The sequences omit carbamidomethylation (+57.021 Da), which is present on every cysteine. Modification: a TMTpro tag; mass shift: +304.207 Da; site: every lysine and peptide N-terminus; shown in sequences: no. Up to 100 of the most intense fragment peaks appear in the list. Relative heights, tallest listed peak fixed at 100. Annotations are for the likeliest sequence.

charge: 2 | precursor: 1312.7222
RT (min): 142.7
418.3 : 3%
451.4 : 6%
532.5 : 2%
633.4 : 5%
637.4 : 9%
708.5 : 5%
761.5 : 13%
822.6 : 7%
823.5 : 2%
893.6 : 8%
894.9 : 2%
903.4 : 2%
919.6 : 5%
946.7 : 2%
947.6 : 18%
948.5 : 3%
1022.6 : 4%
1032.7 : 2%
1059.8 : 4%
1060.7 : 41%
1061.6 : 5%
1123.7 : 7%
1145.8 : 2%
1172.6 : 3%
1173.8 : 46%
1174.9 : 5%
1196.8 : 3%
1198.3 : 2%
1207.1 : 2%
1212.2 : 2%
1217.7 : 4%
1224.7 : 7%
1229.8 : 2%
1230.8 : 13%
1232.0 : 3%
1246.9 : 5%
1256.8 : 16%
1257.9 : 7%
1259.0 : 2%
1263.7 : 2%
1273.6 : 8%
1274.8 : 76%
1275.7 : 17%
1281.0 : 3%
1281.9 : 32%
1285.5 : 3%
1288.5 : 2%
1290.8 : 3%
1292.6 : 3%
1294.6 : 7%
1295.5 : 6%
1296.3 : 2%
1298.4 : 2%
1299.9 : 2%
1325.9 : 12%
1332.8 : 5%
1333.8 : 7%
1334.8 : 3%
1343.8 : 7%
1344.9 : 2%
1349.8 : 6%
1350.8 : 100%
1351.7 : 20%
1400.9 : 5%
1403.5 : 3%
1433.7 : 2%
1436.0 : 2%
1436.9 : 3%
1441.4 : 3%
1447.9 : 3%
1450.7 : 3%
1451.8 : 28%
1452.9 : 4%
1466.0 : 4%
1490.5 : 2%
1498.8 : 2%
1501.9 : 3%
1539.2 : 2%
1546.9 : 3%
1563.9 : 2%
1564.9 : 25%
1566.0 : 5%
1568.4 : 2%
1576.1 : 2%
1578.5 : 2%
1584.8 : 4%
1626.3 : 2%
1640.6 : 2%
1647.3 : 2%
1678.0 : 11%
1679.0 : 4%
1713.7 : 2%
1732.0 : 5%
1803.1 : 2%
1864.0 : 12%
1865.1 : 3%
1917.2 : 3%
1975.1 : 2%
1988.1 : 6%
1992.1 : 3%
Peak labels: y1 at 451.4, y2 at 637.4, y3 at 708.5, y4 at 822.6, y5 at 893.6, y6 at 1022.6, y7 at 1123.7, y8 at 1224.7, y9 at 1281.9, y10 at 1350.8, y11 at 1451.8, y12 at 1564.9, y13 at 1678.0, y14 at 1864.0, y15 at 1992.1, b1 at 418.3, b2 at 532.5, b3 at 633.4, b4 at 761.5, b5 at 947.6, b6 at 1060.7, b7 at 1173.8, b8 at 1274.8, b9 at 1343.8, b10 at 1400.9, b11 at 1501.9, b13 at 1732.0, b14 at 1803.1, b15 at 1917.2, b16 at 1988.1, y9-H2O at 1263.7, y10-H2O at 1332.8, y10-NH3 at 1333.8, y12-H2O at 1546.9, y15-NH3 at 1975.1, b8-H2O at 1256.8, b9-H2O at 1325.9, a5 at 919.6, a6 at 1032.7, a7 at 1145.8, a8 at 1246.9, y4+i at 823.5, b5+i at 948.5, b6+i at 1061.6, b7+i at 1174.9, b8+i at 1275.7, y10-NH3+i at 1334.8, b9+i at 1344.9, y10+i at 1351.7, y11+i at 1452.9, y12+i at 1566.0, y13+i at 1679.0, y14+i at 1865.1
Best hit: INTQWLLTS[Dehydrated]GTTEANAWK - probable
Formula: C107[13C]14H188N26[15N]4O34; Error: +1.6 ppm; Explained intensity: 81%; Backbone bonds with an ion: 17 of 17; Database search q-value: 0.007; Source protein: Streptavidin (P22629); Residues: 128-145; Residues whose order the peaks leave open: none

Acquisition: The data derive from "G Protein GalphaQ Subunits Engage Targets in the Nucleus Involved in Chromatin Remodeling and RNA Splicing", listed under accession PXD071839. Species: Homo sapiens. Sample conditions: strain: HEK293A; material: cells; extract: streptavidin pulldown of biotinylated proteins; multiplexed conditions: Galphaq(Q209L)-TurboID, Galphaq(wild type)-TurboID, TurboID-CaaX control. Digestion of the proteins employed trypsin. Instrument = Orbitrap Fusion; fragmentation = CID. Low-resolution MS/MS; allow 0.5 m/z on fragment masses.